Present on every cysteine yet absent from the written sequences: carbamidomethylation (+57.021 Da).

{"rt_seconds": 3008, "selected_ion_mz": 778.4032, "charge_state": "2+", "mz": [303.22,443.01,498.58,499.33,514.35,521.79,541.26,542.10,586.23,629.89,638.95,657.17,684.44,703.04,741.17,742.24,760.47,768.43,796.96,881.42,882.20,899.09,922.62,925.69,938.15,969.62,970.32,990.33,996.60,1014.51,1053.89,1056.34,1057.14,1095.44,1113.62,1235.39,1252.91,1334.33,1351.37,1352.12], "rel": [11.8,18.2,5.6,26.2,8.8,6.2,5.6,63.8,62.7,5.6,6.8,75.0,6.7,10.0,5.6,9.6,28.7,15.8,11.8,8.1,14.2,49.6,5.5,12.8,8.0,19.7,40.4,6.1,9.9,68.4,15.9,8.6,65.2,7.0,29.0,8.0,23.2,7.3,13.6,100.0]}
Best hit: (pyro)-QPAYVDLEASPVVGK
Probability correct: 99%
Competing matches: -
Formula: C71H110N16O23; Calculated mass: 1554.7930 Da; Intensity explained: 65%; Bonds covered: 5 of 14; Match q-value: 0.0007; Stretches of unproven order: Q1-Y4, D6-A9, P11-V12, V13-K15
Matched peaks: y3 303.22; y5 499.33; y6 586.23; y10 1014.51; y11 1113.62; b4 443.01; b5 542.10; b9 970.32; b10 1057.14; y8-H2O 768.43; y10-H2O++ 498.58; y11-H2O 1095.44; y12-H2O++ 629.89; b8-NH3 882.20; b12-H2O 1235.39; b13-H2O 1334.33; a7 742.24; b6 or y7 657.17; y9-H2O or b8-H2O 881.42; b8 or y9 899.09

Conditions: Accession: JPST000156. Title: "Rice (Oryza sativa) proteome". This sample is of Oryza sativa origin. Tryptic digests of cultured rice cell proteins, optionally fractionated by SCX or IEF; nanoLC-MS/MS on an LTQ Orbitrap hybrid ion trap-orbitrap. The sample: material: undifferentiated cultured cells; extract: tryptic digest; fraction: SCX flow-through. Cleaved with trypsin. Note that the data were acquired on LTQ Orbitrap with CID fragmentation. Fragments were measured at unit resolution, so match them within 0.5 m/z.